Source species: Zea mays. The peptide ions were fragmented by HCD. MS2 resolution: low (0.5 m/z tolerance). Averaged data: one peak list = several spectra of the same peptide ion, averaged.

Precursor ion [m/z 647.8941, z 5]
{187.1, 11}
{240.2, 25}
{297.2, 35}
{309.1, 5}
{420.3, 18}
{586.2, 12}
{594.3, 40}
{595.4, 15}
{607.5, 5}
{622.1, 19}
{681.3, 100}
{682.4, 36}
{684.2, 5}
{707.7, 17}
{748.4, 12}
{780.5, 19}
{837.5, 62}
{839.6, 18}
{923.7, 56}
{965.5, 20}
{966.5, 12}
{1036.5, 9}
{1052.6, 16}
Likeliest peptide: TNSQGHGHGHPHPS(+79.97)PPASPAAPAQGVSSSASSR
Posterior probability: 0.45
Other candidates: TNSQGHGHGHPHPSPPAS(+79.97)PAAPAQGVSSSASSR, probability 0.30; TNS(+79.97)QGHGHGHPHPSPPASPAAPAQGVSSSASSR, probability 0.10; T(+79.97)NSQGHGHGHPHPSPPASPAAPAQGVSSSASSR, probability 0.05
Positional isomers that this scan does not fully resolve.
Ion assignments (top candidate): 420.3 (y_4); 594.3 (y_6); 595.4 (y_6 iso1); 607.5 (b_6-H2O); 681.3 (y_7); 707.7 (b_14-H3PO4 2+); 780.5 (y_8); 837.5 (y_9); 965.5 (y_10); 966.5 (y_10 iso1); 1036.5 (y_11)